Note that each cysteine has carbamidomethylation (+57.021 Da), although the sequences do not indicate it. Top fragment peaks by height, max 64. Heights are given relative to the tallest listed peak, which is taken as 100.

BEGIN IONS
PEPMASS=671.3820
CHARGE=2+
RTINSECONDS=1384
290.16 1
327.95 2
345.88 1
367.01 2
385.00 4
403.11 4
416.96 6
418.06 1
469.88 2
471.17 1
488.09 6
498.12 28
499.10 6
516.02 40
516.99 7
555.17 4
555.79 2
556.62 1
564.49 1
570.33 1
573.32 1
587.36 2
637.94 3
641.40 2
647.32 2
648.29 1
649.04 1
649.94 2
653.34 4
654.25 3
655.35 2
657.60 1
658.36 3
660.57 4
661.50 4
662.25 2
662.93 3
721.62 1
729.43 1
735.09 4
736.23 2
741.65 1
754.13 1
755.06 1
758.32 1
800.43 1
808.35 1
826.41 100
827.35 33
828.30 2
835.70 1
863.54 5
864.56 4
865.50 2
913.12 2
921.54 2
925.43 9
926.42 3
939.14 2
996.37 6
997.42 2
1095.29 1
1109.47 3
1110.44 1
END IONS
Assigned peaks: 403.11 y3 +IDR | 658.36 y6 +AAI | 826.41 y8 +PA | 925.43 y9 +V | 996.37 y10 +A | 1109.47 y11 +I | 555.17 y11++ | 416.96 b4 | 385.00 y3-H2O | 921.54 b10-H2O | 488.09 a5 | 498.12 b5-H2O or y4-H2O | 516.02 y4 or b5 | 418.06 b4 iso1 | 827.35 y8 iso1 | 926.42 y9 iso1 | 997.42 y10 iso1 | 1110.44 y11 iso1
ID: MTIAVPAAAIIDR
Confidence in the match: 99%
Next best: none in contention
PTMs: none | Theoretical neutral mass: 1340.7486 Da | Bonds covered: 6 of 12 | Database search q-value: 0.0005 | Protein: Acyl-[acyl-carrier-protein] dehydrogenase MbtN (DEE74_13365, A0A9Q2BZ80) | Protein positions: 248-260 | Precursor neutral mass: 1340.749 Da | Order taken from the database: M1-T2, P6-A7, A8-I10, I11-R13

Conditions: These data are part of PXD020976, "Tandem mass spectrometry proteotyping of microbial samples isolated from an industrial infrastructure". Protease used: trypsin. Instrument used: LTQ Orbitrap. Fragments were measured at unit resolution, so match them within 0.5 m/z.